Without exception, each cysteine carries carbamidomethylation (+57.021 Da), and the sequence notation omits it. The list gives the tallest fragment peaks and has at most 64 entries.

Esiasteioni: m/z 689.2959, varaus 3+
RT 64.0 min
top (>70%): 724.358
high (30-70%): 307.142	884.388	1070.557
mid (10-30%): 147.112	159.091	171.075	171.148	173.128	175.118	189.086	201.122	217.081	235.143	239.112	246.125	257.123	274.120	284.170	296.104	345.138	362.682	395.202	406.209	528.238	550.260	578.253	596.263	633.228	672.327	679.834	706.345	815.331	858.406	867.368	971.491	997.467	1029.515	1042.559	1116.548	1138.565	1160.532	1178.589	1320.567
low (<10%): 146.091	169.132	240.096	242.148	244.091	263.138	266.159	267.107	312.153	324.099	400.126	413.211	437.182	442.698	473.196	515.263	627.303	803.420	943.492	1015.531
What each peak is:
y6: 724.358
y7: 884.388
y1: 147.112
y2: 284.170
y4: 528.238
b2: 217.081
y8: 997.467
a2: 189.086
int. PVDEH: 578.253
b5: 633.228
y10: 1320.567
y7-17: 867.368
y6^2: 362.682
y6-18: 706.345
y9: 1160.532
y3-18: 395.202
b3: 345.138
y3: 413.211
int. ICY: 437.182
int. PVD: 312.153
y5: 627.303
y7^2: 442.698
y2-18: 266.159
b4: 473.196
Proposed sequence: TDQQCICYLCPVDEHK, probability 0.99
PTMs: only the fixed ones | Monoisotopic mass: 2064.8703 Da | Intensity explained: 43% | Neutral mass: 2064.866 Da

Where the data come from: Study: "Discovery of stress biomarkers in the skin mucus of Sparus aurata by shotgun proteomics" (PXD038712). The biological source of the sample is Sparus aurata. Experimental condition: material: skin mucus; treatment: hypoxia. Protease: trypsin. Spectra were acquired on Q Exactive.